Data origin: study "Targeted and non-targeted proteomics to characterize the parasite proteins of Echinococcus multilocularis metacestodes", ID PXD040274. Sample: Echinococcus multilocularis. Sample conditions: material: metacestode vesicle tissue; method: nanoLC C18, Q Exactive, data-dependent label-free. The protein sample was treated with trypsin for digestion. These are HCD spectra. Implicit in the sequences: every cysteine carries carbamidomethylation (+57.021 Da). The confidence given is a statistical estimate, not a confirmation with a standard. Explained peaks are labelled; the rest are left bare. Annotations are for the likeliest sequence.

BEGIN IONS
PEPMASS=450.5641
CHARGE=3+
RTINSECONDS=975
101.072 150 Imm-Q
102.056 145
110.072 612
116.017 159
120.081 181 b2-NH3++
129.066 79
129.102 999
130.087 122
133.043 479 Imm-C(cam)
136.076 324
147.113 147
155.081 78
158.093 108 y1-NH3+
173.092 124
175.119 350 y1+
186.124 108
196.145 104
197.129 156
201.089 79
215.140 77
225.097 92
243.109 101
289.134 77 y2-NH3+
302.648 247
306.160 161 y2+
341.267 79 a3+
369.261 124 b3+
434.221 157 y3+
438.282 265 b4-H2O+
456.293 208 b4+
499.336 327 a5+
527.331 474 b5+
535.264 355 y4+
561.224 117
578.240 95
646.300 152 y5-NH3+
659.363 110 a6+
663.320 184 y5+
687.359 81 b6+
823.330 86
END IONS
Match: RVISACQTQMR
How sure: 0.99
Modifications: only the fixed ones
Precursor mass error: +0.1 ppm
Share of listed intensity explained: 50%
Cleavages seen: 8 of 10
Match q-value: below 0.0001
Species: Echinococcus multilocularis
Measured neutral mass: 1348.670 Da